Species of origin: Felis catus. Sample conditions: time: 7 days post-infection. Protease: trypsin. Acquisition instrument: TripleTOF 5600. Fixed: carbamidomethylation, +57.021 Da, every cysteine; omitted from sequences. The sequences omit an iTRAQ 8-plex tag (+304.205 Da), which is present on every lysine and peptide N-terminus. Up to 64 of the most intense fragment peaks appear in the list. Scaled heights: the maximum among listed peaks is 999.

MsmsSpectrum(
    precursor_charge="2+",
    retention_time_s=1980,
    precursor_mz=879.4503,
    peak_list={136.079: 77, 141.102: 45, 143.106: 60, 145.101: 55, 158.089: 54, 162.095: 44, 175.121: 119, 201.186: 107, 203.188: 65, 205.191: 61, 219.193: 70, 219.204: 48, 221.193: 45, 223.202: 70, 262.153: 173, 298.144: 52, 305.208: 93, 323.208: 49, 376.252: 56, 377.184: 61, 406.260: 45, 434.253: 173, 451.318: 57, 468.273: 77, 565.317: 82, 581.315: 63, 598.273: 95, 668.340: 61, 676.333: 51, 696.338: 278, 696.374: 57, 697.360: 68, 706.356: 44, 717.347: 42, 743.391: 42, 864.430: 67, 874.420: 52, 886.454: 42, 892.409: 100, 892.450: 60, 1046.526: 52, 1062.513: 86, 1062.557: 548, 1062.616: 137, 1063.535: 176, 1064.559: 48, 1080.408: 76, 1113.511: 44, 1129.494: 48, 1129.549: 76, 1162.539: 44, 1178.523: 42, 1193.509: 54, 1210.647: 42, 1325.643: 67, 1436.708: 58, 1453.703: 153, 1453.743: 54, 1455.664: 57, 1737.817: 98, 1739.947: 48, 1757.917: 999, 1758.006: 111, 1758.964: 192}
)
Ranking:
* EFDPAVTEYVQR: secure, 99%
Modified residues: only the fixed ones | Calculated mass: 1756.8939 Da | Explained intensity: 24% | Backbone bonds with an ion: 7 of 11 | Order not shown by the fragments: P4-A5, V6-T7, Y9-Q11
What each peak is: 175.121 y1 | 406.260 a1 | 434.253 b1 | 565.317 y4 | 581.315 b2 | 676.333 y5-H2O | 696.338 b3 | 864.430 b5 | 1046.526 b7-H2O | 1062.557 y9 | 1064.559 b7